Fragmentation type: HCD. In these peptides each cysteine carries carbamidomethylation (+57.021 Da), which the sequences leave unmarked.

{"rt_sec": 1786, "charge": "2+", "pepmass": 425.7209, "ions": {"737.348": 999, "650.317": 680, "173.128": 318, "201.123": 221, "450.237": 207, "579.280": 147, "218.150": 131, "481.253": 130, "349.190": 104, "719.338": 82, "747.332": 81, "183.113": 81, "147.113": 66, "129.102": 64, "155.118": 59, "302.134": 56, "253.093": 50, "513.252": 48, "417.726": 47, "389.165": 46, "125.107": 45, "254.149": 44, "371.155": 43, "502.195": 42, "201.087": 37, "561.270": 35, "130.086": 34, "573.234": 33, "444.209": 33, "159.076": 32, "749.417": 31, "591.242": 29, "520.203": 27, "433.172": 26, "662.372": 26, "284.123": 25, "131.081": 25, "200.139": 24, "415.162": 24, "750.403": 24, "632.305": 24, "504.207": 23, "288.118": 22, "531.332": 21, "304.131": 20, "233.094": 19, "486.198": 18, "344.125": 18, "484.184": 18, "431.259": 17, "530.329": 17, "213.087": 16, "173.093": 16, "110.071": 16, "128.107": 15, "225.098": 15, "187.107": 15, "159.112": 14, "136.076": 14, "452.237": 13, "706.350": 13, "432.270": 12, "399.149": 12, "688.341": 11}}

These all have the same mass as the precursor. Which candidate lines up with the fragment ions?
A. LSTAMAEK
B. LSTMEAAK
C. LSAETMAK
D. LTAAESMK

C
In terms of matched b and y ions, the counts are 4 for A, 5 for B, 8 for C and 2 for D.

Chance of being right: 0.99
Fragment assignments: 129.102 y1-H2O; 130.086 y1-NH3; 131.081 int(SA-CO); 147.113 y1; 159.076 int(SA); 173.093 int(AE-CO); 173.128 a2; 183.113 b2-H2O; 200.139 y2-H2O; 201.087 int(AE); 201.123 b2; 218.150 y2; 233.094 int(TM); 254.149 b3-H2O; 284.123 int(AET-H2O); 288.118 int(SAE); 302.134 int(AET); 304.131 int(TMA); 349.190 y3; 389.165 int(SAET); 433.172 int(AETM); 450.237 y4; 561.270 y5-H2O; 579.280 y5; 632.305 y6-H2O; 650.317 y6; 719.338 y7-H2O; 737.348 y7